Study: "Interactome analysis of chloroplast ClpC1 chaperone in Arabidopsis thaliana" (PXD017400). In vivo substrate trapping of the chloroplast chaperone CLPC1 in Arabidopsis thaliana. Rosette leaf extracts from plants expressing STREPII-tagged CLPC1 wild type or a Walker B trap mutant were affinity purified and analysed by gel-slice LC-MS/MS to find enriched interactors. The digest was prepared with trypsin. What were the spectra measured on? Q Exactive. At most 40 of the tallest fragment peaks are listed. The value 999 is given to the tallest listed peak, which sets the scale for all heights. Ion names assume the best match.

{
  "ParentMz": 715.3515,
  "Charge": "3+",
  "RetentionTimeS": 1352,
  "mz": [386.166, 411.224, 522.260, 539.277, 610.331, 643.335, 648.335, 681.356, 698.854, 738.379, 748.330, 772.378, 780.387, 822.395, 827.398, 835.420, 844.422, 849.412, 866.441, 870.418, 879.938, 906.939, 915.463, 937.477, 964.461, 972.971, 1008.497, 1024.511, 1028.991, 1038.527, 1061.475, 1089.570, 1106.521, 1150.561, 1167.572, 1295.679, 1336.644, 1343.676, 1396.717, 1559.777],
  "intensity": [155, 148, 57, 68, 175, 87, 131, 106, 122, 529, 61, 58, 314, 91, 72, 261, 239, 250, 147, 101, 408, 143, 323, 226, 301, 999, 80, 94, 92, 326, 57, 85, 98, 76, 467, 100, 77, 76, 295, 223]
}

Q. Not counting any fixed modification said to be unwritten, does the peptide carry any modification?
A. No modifications to list.

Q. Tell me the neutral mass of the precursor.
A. 2143.033 Da, i.e. (m/z − 1.00728) × 3.

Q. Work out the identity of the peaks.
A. 411.22 [y3] | 539.28 [y4] | 610.33 [y5] | 681.36 [y6] | 738.38 [y7] | 866.44 [y8] | 937.48 [y9] | 1038.53 [y10] | 1167.57 [y11] | 1295.68 [y12] | 648.34 [y12++] | 1396.72 [y13] | 698.85 [y13++] | 1559.78 [y14] | 780.39 [y14++] | 844.42 [y15++] | 879.94 [y16++] | 915.46 [y17++] | 972.97 [y18++] | 386.17 [b4] | 748.33 [b7] | 1106.52 [b10] | 522.26 [y4-NH3] | 849.41 [y8-NH3] | 835.42 [y15-H2O++] | 906.94 [y17-NH3++] | 964.46 [y18-NH3++]

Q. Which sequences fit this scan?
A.
#1 AQDAAQYTKETAQGAAQYTK | firm

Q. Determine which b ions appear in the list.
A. b4, b7 and b10.

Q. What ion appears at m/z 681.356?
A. It is y6 at m/z 681.356: the last 6 residues (AAQYTK), charge 1+.